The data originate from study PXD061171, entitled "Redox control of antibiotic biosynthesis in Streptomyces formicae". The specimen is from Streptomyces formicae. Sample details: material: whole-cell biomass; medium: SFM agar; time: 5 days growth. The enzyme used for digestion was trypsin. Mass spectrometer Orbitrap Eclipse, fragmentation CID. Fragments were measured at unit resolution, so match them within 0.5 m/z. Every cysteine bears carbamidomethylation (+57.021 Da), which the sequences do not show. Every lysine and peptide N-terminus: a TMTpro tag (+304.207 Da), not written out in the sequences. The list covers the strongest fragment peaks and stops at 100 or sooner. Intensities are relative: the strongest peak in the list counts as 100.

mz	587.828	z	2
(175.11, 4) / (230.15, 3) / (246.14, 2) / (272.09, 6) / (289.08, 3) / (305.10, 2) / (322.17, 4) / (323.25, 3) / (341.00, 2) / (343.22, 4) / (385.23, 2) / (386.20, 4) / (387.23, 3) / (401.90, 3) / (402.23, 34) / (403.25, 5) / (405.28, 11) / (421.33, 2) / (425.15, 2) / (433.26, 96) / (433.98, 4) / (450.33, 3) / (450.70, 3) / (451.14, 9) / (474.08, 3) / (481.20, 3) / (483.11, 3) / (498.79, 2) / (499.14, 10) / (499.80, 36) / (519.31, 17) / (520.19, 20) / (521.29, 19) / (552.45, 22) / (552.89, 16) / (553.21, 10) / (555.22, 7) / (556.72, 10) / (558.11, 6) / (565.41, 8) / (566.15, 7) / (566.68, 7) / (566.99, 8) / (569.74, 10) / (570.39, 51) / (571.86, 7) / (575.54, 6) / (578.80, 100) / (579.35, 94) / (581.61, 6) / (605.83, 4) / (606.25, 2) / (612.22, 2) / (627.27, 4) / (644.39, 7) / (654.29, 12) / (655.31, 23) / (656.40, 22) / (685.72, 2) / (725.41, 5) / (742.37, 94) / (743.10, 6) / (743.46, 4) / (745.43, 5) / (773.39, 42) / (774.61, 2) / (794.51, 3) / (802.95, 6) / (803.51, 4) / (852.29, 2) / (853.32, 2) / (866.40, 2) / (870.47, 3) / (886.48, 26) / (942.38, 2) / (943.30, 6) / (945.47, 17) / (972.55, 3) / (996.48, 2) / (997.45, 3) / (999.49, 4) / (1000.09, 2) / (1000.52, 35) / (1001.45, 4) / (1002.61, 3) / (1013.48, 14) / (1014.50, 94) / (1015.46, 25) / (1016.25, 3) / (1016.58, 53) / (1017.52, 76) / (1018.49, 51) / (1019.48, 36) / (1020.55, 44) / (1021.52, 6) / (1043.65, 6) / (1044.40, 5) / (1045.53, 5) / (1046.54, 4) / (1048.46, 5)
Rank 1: QPNEINR (confidence 98%)
PTMs: only the fixed ones; Elemental formula: C43[13C]7H84N14[15N]2O16; Calculated monoisotopic mass: 1173.6427 Da; Cleavages seen: 5 of 6; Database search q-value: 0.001; Protein: VOC domain-containing protein (KY5_6134c, A0A291QHS4); Location: 94-100; Organism: Streptomyces formicae; Order not shown by the fragments: P2-N3
Peak annotations: precursor-H2O++ (578.80); b1 (433.26); y6 (742.37); b4 (773.39); b6 (1000.52); y3 (402.23); b5 (886.48); a1 (405.28); b3 (644.39); y2-NH3 (272.09); a4 (745.43); y3 isotope (403.25); b6 isotope (1001.45); y1 (175.11); a6 (972.55); y2 (289.08); y3-NH3 (385.23)